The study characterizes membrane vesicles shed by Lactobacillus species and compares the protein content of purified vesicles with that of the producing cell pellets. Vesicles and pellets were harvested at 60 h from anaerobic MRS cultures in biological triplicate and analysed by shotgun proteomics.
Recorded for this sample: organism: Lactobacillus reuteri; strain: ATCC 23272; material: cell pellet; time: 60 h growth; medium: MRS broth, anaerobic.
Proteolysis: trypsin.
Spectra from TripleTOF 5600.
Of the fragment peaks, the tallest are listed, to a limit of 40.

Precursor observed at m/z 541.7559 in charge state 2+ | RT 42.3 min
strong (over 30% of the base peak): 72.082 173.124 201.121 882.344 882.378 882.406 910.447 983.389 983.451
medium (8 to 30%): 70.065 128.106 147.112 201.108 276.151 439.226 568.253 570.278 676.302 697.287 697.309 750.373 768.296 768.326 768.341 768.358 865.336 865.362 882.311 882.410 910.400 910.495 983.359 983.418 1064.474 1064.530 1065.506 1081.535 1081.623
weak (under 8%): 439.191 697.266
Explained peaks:
m/z 147.112: y1+
m/z 276.151: y2+
m/z 439.226: y3+
m/z 568.253: y4+
m/z 697.309: y5+
m/z 768.341: y6+
m/z 882.378: y7+
m/z 983.418: y8+
m/z 201.121: b2+
m/z 865.362: y7-NH3+
m/z 173.124: a2+
m/z 72.082: immonium V
Peptide matches:
1. VTNAEEYEK (confident, 99%)
Calculated mass: 1081.4928 Da
Precursor mass error: +4.1 ppm
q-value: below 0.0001
Protein match: D-alanine--D-alanine ligase (ddl, A5VIS1)
Protein's organism: Limosilactobacillus reuteri
Measured neutral mass: 1081.497 Da
Order not shown by the fragments: none